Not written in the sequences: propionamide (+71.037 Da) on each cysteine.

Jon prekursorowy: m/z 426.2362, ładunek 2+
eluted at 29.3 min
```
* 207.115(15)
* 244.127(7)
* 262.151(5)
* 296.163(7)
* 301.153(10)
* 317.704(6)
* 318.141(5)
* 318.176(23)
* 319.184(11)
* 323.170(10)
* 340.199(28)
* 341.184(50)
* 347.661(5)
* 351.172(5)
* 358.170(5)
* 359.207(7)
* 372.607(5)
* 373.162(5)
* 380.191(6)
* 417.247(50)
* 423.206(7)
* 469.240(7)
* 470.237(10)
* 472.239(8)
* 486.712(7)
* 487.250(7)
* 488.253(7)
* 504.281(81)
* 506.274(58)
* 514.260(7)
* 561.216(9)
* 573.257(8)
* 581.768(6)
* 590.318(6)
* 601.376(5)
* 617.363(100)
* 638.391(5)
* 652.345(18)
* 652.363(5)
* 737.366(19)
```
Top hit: SFISVGNK
Est. probability: 0.99
PTMs: none
Chemical formula: C38H62N10O12
Monoisotopic mass: 850.4549 Da
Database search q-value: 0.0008
Neutral mass: 850.458 Da
Termini: one end was not made by the enzyme
Stretches of unproven order: S1-F2, G6-K8
Explained peaks: a2 = 207.115 | y2-NH3 = 244.127 | y3-NH3 = 301.153 | y3 = 318.176 | internal-SVGN = 358.170 | y4 = 417.247 | y5-NH3 = 487.250 | y5 = 504.281 | y6 = 617.363

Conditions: The sample originates from Homo sapiens. Sample conditions: material: cerebral cortex; clinical group: Alzheimer disease; extract: sarkosyl-insoluble fraction. Proteins were proteolysed with trypsin. MS/MS acquired on timsTOF Pro.